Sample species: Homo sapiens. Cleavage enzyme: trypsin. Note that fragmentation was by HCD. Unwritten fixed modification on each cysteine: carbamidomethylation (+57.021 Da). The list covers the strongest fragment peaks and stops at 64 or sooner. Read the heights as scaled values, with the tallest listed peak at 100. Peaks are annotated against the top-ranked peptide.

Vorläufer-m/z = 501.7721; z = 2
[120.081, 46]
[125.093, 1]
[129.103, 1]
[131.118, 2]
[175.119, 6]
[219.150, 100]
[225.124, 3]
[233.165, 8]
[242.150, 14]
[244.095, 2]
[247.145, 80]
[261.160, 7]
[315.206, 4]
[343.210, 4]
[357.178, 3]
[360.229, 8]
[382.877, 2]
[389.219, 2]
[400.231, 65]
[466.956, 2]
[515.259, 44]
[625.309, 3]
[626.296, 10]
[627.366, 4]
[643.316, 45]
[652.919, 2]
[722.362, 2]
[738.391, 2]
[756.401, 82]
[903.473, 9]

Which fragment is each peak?
175.119	y1
343.210	y3
400.231	y4
515.259	y5
643.316	y6
756.401	y7
903.473	y8
247.145	b2
360.229	b3
625.309	y6-H2O
626.296	y6-NH3
738.391	y7-H2O
219.150	a2
233.165	internal-FL-CO
242.150	internal-LQ
244.095	internal-QD
261.160	internal-FL
357.178	internal-LQD
389.219	internal-FLQ
120.081	imm(F)

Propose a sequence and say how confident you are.
1. VFLQDGPAR (0.99)

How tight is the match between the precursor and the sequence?
The mass error is +0.2 ppm, as the calculated m/z is 501.7720.

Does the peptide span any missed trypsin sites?
Zero missed sites.

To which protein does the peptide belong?
Anaphase-promoting complex subunit 2 (ANAPC2, Q9UJX6), residues 303 to 311.

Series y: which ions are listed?
y1, y3, y4, y5, y6, y7 and y8.